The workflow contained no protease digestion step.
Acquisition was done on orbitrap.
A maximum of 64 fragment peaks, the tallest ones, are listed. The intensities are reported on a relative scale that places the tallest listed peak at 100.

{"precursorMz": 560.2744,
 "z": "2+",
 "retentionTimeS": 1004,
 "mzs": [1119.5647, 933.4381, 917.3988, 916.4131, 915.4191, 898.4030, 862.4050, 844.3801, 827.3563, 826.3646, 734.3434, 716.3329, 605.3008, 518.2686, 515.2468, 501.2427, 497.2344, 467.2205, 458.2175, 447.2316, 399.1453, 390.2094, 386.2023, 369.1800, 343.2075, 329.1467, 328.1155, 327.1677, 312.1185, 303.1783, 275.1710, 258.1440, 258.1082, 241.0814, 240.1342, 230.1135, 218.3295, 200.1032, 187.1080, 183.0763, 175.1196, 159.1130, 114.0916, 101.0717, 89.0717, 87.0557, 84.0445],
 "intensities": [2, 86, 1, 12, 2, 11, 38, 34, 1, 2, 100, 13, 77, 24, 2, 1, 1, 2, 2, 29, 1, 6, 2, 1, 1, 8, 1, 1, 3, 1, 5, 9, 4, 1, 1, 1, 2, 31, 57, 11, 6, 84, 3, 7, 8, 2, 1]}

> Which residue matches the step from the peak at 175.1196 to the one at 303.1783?
The match is glutamine (Q): gap 128.0587, residue mass 128.0586.

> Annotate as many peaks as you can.
84.04 → immonium E-H2O
101.07 → immonium Q
159.11 → a2
175.12 → y1
187.11 → b2
200.10 → int(AQ)
230.11 → int(QE-CO)
240.13 → b3-H2O
258.11 → int(QE)
258.14 → b3
303.18 → y2
329.15 → int(AQE)
369.18 → b4-NH3
386.20 → b4
390.21 → y3
447.23 → y4
458.22 → y9-H2O 2+
467.22 → y9 2+
497.23 → b5-H2O
501.24 → y5-NH3
515.25 → b5
518.27 → y5
605.30 → y6
716.33 → y7-H2O
734.34 → y7
862.41 → y8
916.41 → y9-NH3
933.44 → y9

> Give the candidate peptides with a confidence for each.
SVAQESAGSQR (0.99)

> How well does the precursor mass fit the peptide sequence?
The theoretical value, m/z 560.2731, yields a relative error of +2.3 ppm.

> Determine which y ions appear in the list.
y1, y2, y3, y4, y5, y6, y7, y8 and y9.